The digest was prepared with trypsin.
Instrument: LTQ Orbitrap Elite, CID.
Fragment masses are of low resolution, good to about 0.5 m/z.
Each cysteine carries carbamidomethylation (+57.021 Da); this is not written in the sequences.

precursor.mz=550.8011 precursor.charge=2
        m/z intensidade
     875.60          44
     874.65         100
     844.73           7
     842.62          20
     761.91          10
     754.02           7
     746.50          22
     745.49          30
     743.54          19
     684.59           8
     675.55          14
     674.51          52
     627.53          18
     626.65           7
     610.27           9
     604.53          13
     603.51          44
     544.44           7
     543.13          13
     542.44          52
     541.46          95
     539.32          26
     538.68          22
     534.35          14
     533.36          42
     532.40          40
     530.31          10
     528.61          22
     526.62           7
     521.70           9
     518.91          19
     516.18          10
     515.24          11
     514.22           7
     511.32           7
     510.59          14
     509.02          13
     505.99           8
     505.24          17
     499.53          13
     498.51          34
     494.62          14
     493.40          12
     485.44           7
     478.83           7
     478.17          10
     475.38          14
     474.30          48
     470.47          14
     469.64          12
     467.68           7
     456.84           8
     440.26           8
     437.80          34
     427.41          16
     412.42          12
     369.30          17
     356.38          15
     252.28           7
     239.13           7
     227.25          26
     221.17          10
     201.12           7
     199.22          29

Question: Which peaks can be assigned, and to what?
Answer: 227.25 is b2 | 356.38 is b3 | 427.41 is b4 | 437.80 is y8^2+ | 470.47 is a5 | 474.30 is y4 | 475.38 is y4 13C | 485.44 is y9-H2O^2+ | 494.62 is y9^2+ | 498.51 is b5 | 499.53 is b5 13C | 541.46 is p-H2O^2+ | 603.51 is y5 | 604.53 is y5 13C | 627.53 is b6 | 674.51 is y6 | 675.55 is y6 13C | 684.59 is b7 | 745.49 is y7 | 874.65 is y8 | 875.60 is y8 13C

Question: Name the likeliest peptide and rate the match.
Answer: ILEAAEGEIR [0.99]

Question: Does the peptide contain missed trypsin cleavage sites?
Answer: Missed cleavages: none.